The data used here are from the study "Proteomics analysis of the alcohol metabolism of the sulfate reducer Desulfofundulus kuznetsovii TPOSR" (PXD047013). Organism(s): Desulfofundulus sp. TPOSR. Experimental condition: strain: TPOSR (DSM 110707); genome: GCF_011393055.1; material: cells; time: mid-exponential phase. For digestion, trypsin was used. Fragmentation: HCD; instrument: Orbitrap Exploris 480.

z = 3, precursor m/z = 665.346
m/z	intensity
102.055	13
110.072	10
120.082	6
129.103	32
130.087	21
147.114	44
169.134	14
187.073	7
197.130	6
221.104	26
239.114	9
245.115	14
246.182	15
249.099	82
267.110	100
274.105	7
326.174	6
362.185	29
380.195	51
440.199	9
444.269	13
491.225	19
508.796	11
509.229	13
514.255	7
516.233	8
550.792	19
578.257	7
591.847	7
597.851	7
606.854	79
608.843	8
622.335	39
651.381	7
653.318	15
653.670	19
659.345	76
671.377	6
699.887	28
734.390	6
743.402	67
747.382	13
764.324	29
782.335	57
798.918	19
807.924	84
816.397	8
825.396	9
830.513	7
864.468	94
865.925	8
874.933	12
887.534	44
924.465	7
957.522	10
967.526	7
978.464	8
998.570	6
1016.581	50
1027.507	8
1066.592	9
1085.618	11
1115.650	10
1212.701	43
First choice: EHLESGEPVEGTVREVVK [99%]
Modifications: none | Bond coverage: 14 of 17 | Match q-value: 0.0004 | Neutral mass: 1993.016 Da | Peptide ends: one end was not made by the enzyme
Fragment assignments:
267.110: b2
864.468: y16++
807.924: y15++
249.099: b2-H2O
606.854: y11++
659.345: p-H2O+++
743.402: y14++
782.335: b7
380.195: b3
1016.581: y9
887.534: y8
147.114: y1
1212.701: y11
622.335: y17+++
129.103: y1-H2O
362.185: b3-H2O
764.324: b7-H2O
699.887: y13++
130.087: y1-NH3
798.918: y15-H2O++
491.225: b4-H2O
246.182: y2
169.134: int PV-CO
444.269: y8++
102.055: a1
874.933: b16++
508.796: y9++
1115.650: y10
110.072: Imm-H
825.396: b15++
239.114: a2
440.199: b8++
978.464: b9
865.925: b16-H2O++
816.397: b15-H2O++
274.105: int ESG
924.465: b17++
830.513: y7
187.073: int GE
578.257: b5-H2O
597.851: y11-H2O++
671.377: y12++
998.570: y9-H2O
734.390: y14-H2O++
197.130: int PV
326.174: int EPV